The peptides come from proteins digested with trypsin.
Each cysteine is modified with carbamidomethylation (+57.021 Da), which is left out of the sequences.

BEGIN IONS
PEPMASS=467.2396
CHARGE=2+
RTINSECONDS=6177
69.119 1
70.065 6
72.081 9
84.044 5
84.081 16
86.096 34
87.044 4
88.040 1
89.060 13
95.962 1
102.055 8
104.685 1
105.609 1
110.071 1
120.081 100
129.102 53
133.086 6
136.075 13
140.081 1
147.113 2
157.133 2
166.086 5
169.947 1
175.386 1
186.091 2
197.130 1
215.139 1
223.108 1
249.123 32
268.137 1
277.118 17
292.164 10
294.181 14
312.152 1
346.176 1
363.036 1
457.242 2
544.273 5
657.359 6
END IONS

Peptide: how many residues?
Residue count: 7.

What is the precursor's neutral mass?
932.465 Da, calculated as (m/z − 1.00728) × 2.

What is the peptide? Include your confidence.
- FEISYKF, 99%

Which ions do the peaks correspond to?
166.086 y1; 294.181 y2; 457.242 y3; 544.273 y4; 657.359 y5; 277.118 b2; 249.123 a2; 292.164 internal YK; 84.044 Imm-E-18; 84.081 Imm-K-17; 86.096 Imm-L/I; 102.055 Imm-E; 120.081 Imm-F; 136.075 Imm-Y

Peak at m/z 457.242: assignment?
That peak, m/z 457.242, is y3: the last 3 residues (YKF), charge 1+.

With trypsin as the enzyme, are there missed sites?
1: after K6.

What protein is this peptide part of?
TonB-dependent receptor (BB432_06695, A0AAX0RK13, Helicobacter pylori), residues 809 to 815; the same sequence is also encoded elsewhere (other genes: 31).

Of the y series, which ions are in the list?
y1, y2, y3, y4 and y5.